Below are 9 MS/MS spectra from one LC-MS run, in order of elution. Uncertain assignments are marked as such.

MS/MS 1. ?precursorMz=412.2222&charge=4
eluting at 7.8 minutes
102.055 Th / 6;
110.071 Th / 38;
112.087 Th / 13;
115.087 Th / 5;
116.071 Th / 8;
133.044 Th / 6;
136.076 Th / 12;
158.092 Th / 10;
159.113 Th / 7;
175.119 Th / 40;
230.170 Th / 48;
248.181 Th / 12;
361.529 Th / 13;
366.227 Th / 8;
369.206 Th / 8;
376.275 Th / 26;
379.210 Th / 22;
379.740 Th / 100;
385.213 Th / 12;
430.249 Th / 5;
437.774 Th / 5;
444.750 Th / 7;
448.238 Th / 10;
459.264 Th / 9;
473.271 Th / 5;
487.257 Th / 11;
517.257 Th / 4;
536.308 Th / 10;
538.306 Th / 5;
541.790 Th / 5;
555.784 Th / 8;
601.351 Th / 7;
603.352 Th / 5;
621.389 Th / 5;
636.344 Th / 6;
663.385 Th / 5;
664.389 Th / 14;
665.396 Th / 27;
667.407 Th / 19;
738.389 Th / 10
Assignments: {"y1": 376.28, "y2": 536.31, "b6^2": 487.26, "b7^2": 555.78, "a3": 603.35, "immonium E": 102.06, "immonium H": 110.07, "immonium R-17": 112.09, "immonium C(cam)": 133.04, "intact tag": 230.17}
Candidate sequences:
1. [+229.1629]-QC[+57.0215]LREGHC[+57.0215]K[+229.1629] | 0.50

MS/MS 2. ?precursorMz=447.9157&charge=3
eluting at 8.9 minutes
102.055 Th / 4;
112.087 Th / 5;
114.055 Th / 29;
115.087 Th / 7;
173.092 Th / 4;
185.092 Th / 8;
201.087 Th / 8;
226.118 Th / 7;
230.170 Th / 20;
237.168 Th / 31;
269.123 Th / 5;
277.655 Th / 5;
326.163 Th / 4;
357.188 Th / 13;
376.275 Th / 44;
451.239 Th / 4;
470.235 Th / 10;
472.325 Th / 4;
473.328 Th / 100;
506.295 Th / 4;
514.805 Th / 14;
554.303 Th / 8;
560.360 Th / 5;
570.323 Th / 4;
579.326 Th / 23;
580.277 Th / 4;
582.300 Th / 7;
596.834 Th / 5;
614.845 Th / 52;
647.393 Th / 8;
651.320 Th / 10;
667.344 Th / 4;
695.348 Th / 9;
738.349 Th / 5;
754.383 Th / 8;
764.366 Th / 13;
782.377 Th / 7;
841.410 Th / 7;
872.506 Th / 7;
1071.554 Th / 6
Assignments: -
Candidate sequences: no confident match

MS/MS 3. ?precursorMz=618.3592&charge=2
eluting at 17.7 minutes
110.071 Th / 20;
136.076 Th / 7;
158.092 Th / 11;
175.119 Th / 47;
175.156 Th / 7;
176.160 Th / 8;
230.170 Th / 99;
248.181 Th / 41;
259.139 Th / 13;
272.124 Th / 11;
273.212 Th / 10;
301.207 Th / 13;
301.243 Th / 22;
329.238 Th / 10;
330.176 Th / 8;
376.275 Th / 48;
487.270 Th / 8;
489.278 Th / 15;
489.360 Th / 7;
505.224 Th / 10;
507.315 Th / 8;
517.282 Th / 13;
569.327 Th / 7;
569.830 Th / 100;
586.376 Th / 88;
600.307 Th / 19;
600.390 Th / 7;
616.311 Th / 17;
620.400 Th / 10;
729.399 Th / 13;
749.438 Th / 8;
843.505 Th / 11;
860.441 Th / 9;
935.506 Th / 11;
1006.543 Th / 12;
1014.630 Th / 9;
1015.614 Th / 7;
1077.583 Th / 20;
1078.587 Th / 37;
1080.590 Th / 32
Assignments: {"y1": 376.28, "y2": 507.32, "y3": 620.40, "y4": 749.44, "y6": 935.51, "b1": 301.21, "b3": 487.27, "b4": 616.31, "b5": 729.40, "b6": 860.44, "a1": 273.21, "intact tag": 230.17}
Candidate sequences:
1. [+229.1629]-AGEELMK[+229.1629] | 0.85
Modifications: a TMT 6/10/11-plex tag on the N-terminus and a TMT 6/10/11-plex tag on K7
Chemical formula: C48[13C]8H96N10[15N]2O16S
Bond coverage: 5 of 6
From protein: Protein kinase C and casein kinase substrate in neurons 3 (PACSIN3, A0A3Q2TZM7)

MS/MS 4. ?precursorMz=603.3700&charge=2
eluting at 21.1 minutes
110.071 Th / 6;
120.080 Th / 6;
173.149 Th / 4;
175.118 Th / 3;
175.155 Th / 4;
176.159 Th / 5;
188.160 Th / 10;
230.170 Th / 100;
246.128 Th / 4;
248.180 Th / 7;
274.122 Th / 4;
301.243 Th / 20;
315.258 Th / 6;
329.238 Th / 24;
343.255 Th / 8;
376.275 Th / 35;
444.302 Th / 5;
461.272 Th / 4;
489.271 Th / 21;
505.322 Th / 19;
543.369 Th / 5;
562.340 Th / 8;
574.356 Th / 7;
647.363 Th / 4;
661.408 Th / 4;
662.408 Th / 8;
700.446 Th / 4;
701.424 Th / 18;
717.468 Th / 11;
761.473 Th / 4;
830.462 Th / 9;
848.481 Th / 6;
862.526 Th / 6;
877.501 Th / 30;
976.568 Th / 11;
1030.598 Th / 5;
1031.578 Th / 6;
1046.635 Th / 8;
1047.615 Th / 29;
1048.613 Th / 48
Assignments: -
Candidate sequences: unidentified

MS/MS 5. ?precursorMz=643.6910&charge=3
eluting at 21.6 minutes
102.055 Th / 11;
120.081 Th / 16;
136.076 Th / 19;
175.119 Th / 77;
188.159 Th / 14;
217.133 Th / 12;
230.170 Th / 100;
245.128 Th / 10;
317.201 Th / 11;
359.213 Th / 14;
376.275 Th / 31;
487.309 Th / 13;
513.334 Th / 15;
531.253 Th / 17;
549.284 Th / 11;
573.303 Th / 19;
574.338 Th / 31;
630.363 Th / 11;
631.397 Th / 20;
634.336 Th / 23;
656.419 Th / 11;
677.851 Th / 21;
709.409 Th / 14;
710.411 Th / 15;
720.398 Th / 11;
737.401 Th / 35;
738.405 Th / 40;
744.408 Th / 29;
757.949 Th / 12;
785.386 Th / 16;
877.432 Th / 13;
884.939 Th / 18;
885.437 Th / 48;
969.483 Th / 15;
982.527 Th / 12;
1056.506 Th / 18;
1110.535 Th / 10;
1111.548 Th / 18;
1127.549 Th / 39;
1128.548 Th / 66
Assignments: {"y1": 376.28, "y2": 513.33, "b4": 630.36, "b5": 744.41, "immonium E": 102.06, "immonium F": 120.08, "intact tag": 230.17}
Candidate sequences:
1. [+229.1629]-VTAENPEGFIEHK[+229.1629] | 0.40

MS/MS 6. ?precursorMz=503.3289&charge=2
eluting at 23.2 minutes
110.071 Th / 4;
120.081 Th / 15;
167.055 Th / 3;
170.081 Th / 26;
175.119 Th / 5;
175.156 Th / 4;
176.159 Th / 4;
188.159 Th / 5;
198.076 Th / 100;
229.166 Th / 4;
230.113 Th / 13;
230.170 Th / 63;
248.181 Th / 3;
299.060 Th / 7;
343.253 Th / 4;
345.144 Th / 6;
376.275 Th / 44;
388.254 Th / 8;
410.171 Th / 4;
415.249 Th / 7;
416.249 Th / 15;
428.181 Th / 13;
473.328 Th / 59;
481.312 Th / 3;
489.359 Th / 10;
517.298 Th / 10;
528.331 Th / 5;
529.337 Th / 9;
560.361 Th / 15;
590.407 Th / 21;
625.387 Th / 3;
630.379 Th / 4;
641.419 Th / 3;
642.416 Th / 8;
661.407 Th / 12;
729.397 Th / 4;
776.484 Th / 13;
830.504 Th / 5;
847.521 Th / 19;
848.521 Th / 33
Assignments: -
Candidate sequences: no peptide assigned

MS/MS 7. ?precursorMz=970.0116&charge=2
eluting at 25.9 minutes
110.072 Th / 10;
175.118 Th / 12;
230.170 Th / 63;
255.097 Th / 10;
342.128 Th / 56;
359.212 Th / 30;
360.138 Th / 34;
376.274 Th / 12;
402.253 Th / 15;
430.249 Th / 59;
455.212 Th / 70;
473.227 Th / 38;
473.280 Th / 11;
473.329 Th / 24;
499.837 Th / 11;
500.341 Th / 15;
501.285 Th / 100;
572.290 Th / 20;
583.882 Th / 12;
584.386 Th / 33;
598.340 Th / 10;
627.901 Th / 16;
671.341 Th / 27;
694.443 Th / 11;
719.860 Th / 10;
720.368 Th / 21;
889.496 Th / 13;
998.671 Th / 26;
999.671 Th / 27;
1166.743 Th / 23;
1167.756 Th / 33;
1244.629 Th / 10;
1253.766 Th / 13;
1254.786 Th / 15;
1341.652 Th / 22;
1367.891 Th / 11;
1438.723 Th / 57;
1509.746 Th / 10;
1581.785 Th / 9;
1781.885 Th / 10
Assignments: {"y1": 175.12, "y7": 889.50, "y10": 1244.63, "y11^2": 671.34, "y12": 1438.72, "y12^2": 719.86, "y13": 1509.75, "b1": 359.21, "b2": 430.25, "b3": 501.29, "b4": 598.34, "a2": 402.25, "intact tag": 230.17}
Candidate sequences:
1. [+229.1629]-EAAPPPEEC[+57.0215]LQLLSR | 0.95
Modifications: a TMT 6/10/11-plex tag on the N-terminus and carbamidomethylation on C9
Chemical formula: C81[13C]4H140N21[15N]O27S
Bond coverage: 7 of 14
From protein: Nucleoporin 88 (NUP88, A0A8V1AL56)

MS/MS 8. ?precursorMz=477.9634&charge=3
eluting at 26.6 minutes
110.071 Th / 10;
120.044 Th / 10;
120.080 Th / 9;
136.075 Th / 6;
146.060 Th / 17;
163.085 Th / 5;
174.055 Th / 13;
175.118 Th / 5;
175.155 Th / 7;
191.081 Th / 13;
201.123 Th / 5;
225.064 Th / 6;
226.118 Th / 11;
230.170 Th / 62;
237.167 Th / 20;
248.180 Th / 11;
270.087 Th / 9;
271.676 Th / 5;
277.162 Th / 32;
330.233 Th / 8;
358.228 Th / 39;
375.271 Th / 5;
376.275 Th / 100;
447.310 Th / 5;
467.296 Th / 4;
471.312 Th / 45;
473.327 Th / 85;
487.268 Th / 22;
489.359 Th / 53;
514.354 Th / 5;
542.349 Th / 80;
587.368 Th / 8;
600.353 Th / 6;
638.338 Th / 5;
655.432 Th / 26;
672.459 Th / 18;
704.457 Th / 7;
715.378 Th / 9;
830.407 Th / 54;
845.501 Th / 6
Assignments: -
Candidate sequences: unassigned

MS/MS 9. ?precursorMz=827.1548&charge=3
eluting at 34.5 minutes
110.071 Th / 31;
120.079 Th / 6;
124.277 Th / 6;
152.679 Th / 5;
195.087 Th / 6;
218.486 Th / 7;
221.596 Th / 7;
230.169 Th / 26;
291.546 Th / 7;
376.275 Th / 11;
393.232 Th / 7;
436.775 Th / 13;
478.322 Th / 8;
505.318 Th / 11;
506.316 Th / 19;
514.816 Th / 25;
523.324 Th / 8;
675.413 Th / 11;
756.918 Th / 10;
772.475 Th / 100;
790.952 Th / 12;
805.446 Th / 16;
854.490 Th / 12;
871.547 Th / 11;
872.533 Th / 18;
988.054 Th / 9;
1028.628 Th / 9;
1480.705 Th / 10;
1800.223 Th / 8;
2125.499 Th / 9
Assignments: {"y1": 376.28, "y2": 505.32, "y4": 675.41, "y5": 772.48, "y6": 871.55, "b1": 393.23, "b2": 506.32, "b6": 872.53, "b8": 1028.63, "b15^2": 854.49, "a2": 478.32, "internal-GH": 195.09, "internal-PAVVVG": 523.32, "immonium H": 110.07, "intact tag": 230.17}
Candidate sequences:
1. [+229.1629]-YIPAVVVGVVGMGHVPGIEK[+229.1629] | 0.90
Modifications: a TMT 6/10/11-plex tag on the N-terminus and a TMT 6/10/11-plex tag on K20
Chemical formula: C110[13C]8H193N25[15N]2O28S
Bond coverage: 9 of 19

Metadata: Sample source (organism): Gallus gallus. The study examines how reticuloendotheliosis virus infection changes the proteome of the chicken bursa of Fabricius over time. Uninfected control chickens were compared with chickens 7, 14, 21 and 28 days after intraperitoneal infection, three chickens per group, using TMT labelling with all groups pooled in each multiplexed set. Recorded for this sample: strain: specific-pathogen-free chicken; material: bursa of Fabricius; fraction: 5. Proteins were subjected to digestion with trypsin. Setup: Q Exactive Plus, HCD.